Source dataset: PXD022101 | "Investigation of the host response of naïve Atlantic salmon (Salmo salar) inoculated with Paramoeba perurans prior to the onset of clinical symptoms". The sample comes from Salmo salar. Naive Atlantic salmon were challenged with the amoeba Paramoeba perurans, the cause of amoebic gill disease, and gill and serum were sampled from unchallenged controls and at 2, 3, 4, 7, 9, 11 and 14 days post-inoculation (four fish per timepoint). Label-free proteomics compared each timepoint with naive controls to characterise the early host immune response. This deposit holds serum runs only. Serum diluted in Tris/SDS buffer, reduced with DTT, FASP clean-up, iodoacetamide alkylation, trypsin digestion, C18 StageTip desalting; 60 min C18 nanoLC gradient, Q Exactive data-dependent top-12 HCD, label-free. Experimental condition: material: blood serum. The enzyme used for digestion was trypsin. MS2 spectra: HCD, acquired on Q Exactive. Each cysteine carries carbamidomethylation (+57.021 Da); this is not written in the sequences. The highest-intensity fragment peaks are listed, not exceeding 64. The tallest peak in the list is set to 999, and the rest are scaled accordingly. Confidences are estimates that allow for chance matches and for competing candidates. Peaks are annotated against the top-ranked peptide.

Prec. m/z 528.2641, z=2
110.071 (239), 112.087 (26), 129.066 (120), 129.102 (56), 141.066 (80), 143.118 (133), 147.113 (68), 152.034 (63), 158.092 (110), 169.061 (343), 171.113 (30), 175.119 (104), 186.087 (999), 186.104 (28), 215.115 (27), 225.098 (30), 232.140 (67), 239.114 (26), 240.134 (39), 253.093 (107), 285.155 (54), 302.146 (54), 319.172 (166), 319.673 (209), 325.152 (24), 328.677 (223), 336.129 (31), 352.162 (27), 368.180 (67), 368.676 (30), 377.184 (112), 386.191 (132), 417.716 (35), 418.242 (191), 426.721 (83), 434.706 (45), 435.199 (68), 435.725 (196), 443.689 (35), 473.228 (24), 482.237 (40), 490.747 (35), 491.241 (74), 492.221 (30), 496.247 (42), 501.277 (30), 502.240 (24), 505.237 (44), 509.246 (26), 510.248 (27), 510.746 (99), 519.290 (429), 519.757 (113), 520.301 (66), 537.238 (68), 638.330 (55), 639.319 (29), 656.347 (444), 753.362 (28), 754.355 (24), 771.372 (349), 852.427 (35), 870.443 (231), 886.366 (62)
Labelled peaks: 175.12: y1+, 232.14: y2+, 319.17: y3+, 418.24: y4+, 519.29: y5+, 656.35: y6+, 328.68: y6++, 771.37: y7+, 386.19: y7++, 870.44: y8+, 435.73: y8++, 186.09: b2+, 285.16: b3+, 537.24: b5+, 215.12: y2-NH3+, 302.15: y3-NH3+, 501.28: y5-H2O+, 638.33: y6-H2O+, 639.32: y6-NH3+, 319.67: y6-H2O++, 753.36: y7-H2O+, 377.18: y7-H2O++, 852.43: y8-H2O+, 426.72: y8-H2O++, 490.75: y9-H2O++, 491.24: y9-NH3++, 169.06: b2-NH3+, 158.09: a2+, 509.25: a5+, 519.76: prec-NH3++, 225.10: DH-CO internal, 239.11: HT internal, 253.09: DH internal, 352.16: VDH internal, 110.07: immonium H, 112.09: immonium R-NH3
Proposed peptide: GQVDHTVSGR, 0.99
Theoretical neutral mass: 1054.5156 Da
Share of listed intensity explained: 79%
Bond coverage: 8 of 9
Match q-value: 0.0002
Observed mass: 1054.514 Da
Stretches of unproven order: G1-Q2